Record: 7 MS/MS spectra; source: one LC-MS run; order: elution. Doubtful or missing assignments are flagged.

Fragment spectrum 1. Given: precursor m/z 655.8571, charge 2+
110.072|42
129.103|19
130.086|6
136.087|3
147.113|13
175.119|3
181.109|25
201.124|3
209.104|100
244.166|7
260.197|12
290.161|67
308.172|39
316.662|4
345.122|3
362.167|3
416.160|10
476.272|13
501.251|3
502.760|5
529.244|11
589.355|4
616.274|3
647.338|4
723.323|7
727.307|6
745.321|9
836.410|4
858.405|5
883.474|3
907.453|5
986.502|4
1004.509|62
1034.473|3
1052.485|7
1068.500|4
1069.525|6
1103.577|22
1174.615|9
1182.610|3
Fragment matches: 175.12 is y1 +R | 883.47 is y7 | 1069.53 is y9 +DA | 1182.61 is y10 +L | 1052.49 is y9-NH3 | 647.34 is precursor-NH3^2 | 110.07 is imm. H
Match: KLDAEIESIHR 0.90
Mods: none
Elemental formula: C56H95N17O19
Cleavages seen: 4 of 10
Residues whose order the peaks leave open: D3-A4, E5-H10
Likely co-fragmented peptide: HAVPSC[Carbamidomethyl]AISEIK, charge 2, m/z 656.34; its peaks: 147.11 is y1 | 209.10 is b2 | 260.20 is y2 | 308.17 is b3 | 476.27 is y4 | 589.36 is y5 | 723.32 is b7 | 836.41 is b8 | 907.45 is y8 | 1004.51 is y9 | 1103.58 is y10 | 1174.62 is y11

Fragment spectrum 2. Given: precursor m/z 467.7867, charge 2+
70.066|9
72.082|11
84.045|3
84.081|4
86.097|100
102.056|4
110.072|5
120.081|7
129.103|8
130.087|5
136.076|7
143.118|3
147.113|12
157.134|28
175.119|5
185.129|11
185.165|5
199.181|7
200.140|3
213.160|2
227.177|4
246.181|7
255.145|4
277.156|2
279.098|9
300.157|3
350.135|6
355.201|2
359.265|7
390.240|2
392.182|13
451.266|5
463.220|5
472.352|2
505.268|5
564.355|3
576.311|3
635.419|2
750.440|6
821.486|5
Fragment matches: 147.11 is y1 +K | 246.18 is y2 +V | 359.27 is y3 +L | 472.35 is y4 +I | 635.42 is y5 +Y | 750.44 is y6 +D | 821.49 is y7 +A | 185.13 is b2 +LA | 300.16 is b3 +D | 463.22 is b4 +Y | 576.31 is b5 +I | 129.10 is y1-H2O | 130.09 is y1-NH3 | 157.13 is a2 | 185.17 is int. LV-CO | 199.18 is int. IL-CO | 213.16 is int. LV | 227.18 is int. IL | 277.16 is int. YI | 279.10 is int. DY | 350.14 is int. ADY | 390.24 is int. YIL | 392.18 is int. DYI | 505.27 is int. DYIL | 72.08 is imm. V | 84.08 is imm. K-NH3 | 86.10 is imm. L/I | 136.08 is imm. Y
Match: LADYILVK 0.90
Mods: none
Elemental formula: C45H75N9O12
Cleavages seen: 7 of 7
Residues whose order the peaks leave open: none

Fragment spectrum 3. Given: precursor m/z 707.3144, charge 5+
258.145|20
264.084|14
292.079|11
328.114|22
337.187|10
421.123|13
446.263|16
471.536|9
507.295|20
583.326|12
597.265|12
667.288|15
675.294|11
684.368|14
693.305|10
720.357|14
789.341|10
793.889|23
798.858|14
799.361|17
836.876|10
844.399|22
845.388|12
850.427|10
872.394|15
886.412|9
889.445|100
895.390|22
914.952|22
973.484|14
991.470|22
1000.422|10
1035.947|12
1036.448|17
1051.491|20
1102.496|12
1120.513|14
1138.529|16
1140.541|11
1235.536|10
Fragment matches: 446.26 is y4 | 583.33 is y5 +H | 684.37 is y6 +T | 844.40 is y7 +C[Carbamidomethyl] | 991.47 is y8 +F | 1120.51 is y9 +E | 1235.54 is y10 +D | 675.29 is y11^2 +N | 789.34 is y13^2 +DL | 895.39 is y15^2 +PD | 597.27 is y15^3 | 798.86 is b14^2 | 872.39 is b15^2 +F | 1035.95 is b18^2 +PDD | 258.15 is y2-H2O | 1102.50 is y9-H2O | 328.11 is int. PDD | 799.36 is b14^2 isotope | 1036.45 is b18^2 isotope
Match: APC[Carbamidomethyl]VEHFSSHHHGLFPDDLNDEFC[Carbamidomethyl]THGLEK 0.90
Mods: carbamidomethylation on C3 and carbamidomethylation on C24
Elemental formula: C154H218N44O49S2
Cleavages seen: 12 of 29
Residues whose order the peaks leave open: A1-L14, P16-D17, G27-K30

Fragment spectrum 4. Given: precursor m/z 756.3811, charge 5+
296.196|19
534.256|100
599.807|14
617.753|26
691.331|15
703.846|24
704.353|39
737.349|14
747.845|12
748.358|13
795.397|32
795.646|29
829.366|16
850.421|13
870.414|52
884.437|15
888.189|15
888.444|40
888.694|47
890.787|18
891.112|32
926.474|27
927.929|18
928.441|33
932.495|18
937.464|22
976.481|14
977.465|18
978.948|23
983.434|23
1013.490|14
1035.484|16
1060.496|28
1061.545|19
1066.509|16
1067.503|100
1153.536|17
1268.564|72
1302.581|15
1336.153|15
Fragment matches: 932.50 is y9 | 1061.55 is y10 +E | 599.81 is y11^2 +H | 890.79 is y25^3 | 977.47 is b9-H2O | 870.41 is b16-H2O^2
Match: DLGTTLPHC[Carbamidomethyl]IPVVC[Carbamidomethyl]GHAVTHLDSVHETDGAQLVTK 0.60

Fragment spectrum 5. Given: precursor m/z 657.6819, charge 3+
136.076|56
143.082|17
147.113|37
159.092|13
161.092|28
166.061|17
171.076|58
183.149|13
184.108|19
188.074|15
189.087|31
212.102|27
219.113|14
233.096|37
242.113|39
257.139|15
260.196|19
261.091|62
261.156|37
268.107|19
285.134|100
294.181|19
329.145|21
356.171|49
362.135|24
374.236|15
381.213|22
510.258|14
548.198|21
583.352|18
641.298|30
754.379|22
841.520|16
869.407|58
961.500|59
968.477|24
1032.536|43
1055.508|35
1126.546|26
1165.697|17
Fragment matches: no ion series assigned
Match: no reliable match

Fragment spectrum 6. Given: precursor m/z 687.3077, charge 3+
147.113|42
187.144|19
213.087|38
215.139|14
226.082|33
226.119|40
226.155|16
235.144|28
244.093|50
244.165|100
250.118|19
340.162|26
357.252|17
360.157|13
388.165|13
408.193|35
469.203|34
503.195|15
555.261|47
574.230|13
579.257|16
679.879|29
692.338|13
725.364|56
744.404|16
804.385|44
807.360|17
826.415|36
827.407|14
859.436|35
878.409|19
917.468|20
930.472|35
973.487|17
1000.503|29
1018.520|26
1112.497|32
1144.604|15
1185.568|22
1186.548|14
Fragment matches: 147.11 is y1 +K | 408.19 is y3 +C[Carbamidomethyl]T | 555.26 is y4 +F | 725.36 is y6 +GL | 826.42 is y7 +T | 973.49 is y8 +F | 1185.57 is y10 +PD | 244.09 is b2 +EN | 226.08 is b2-H2O | 340.16 is int. PQN | 360.16 is int. PDF | 469.20 is int. PQNE
Match: ENYPQNEPDFTGLFC[Carbamidomethyl]TK 0.99
Mods: carbamidomethylation on C15
Elemental formula: C91H130N22O31S
Cleavages seen: 8 of 16
Residues whose order the peaks leave open: E1-N2, Y3-E7, P8-D9, G12-L13, C15-T16
Likely co-fragmented peptide: KFLDGNELTLADC[Carbamidomethyl]NLLPK, charge 3, m/z 687.69; its peaks: 244.17 is y2 | 357.25 is y3 | 744.40 is y6 | 859.44 is y7 | 930.47 is y8 | 1018.52 is b9 | 1144.60 is y10

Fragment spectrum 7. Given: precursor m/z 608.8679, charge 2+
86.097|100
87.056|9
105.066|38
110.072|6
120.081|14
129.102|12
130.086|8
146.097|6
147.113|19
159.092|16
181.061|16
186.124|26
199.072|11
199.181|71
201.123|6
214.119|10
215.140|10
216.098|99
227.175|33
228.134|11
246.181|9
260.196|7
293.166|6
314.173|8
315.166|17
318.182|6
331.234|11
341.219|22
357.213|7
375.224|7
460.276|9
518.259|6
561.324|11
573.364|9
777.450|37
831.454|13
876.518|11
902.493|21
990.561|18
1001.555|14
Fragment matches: 147.11 is y1 +K | 260.20 is y2 +L | 331.23 is y3 +A | 460.28 is y4 +E | 573.36 is y5 +L | 777.45 is y7 +GF | 876.52 is y8 +V | 990.56 is y9 +N | 227.18 is b2 +LL | 341.22 is b3 +N | 129.10 is y1-H2O | 130.09 is y1-NH3 | 199.18 is a2 | 186.12 is int. NV-CO | 214.12 is int. NV | 228.13 is int. LN | 314.17 is int. LEA | 318.18 is int. GFL | 86.10 is imm. L/I | 87.06 is imm. N | 120.08 is imm. F
Match: LLNVGFLEALK 0.99
Mods: none
Elemental formula: C58H97N13O15
Cleavages seen: 8 of 10
Residues whose order the peaks leave open: G5-F6

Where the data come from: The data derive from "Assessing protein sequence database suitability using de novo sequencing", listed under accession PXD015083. Sample details: organism: Leucoraja erinacea (little skate); material: ampullae of Lorenzini hydrogel; extract: tryptic digest, MCX solid phase extraction. The protein sample was treated with trypsin for digestion. MS2 fragmentation method: HCD.